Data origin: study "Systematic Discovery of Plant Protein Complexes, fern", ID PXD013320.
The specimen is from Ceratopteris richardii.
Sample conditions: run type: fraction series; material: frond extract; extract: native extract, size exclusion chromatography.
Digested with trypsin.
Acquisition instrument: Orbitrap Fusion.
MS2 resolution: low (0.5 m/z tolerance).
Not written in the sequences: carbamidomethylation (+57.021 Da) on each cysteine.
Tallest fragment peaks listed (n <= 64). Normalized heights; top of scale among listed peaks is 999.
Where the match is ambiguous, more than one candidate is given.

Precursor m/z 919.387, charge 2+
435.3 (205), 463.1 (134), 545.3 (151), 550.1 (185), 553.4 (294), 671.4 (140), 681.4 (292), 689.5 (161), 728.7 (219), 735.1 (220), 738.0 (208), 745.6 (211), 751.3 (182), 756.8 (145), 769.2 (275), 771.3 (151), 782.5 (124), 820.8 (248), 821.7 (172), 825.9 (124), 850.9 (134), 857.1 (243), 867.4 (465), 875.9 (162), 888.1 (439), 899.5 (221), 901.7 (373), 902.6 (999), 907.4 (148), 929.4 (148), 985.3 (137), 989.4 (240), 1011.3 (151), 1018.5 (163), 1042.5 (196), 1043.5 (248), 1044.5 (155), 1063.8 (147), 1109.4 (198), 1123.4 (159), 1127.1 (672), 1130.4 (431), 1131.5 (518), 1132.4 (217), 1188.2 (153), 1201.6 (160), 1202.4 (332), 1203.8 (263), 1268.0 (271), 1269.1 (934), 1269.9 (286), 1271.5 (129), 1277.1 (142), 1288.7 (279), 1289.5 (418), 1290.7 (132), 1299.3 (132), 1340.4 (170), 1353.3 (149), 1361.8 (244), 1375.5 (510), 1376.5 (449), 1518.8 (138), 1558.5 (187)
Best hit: YGEISSASNCTDYQSR
Confidence: almost certain
Alternatives: none found
Modified residues: only the fixed ones
Chemical formula: C74H112N22O31S
Monoisotopic mass: 1836.7585 Da
Matched intensity: 24%
Bond coverage: 8 of 15
Measured neutral mass: 1836.759 Da
Order taken from the database: Y1-I4, T11-D12, Y13-R16
Identified fragments:
435.3 205 a4
463.1 134 b4
545.3 151 unknown
550.1 185 b5
553.4 294 y4
671.4 140 unknown
681.4 292 unknown
689.5 161 unknown
728.7 219 unknown
735.1 220 unknown
738.0 208 unknown
745.6 211 unknown
751.3 182 y6-H2O
756.8 145 unknown
769.2 275 y6
771.3 151 unknown
782.5 124 unknown
820.8 248 unknown
821.7 172 unknown
825.9 124 unknown
850.9 134 unknown
857.1 243 unknown
867.4 465 unknown
875.9 162 unknown
888.1 439 unknown
899.5 221 unknown
901.7 373 unknown
902.6 999 unknown
907.4 148 unknown
929.4 148 y7
985.3 137 unknown
989.4 240 unknown
1011.3 151 unknown
1018.5 163 unknown
1042.5 196 unknown
1043.5 248 y8
1044.5 155 y8 isotope
1063.8 147 unknown
1109.4 198 unknown
1123.4 159 unknown
1127.1 672 unknown
1130.4 431 y9
1131.5 518 unknown
1132.4 217 unknown
1188.2 153 unknown
1201.6 160 y10
1202.4 332 unknown
1203.8 263 unknown
1268.0 271 unknown
1269.1 934 unknown
1269.9 286 unknown
1271.5 129 y11-NH3
1277.1 142 unknown
1288.7 279 y11
1289.5 418 unknown
1290.7 132 unknown
1299.3 132 unknown
1340.4 170 unknown
1353.3 149 unknown
1361.8 244 unknown
1375.5 510 y12
1376.5 449 y12 isotope
1518.8 138 unknown
1558.5 187 b14-H2O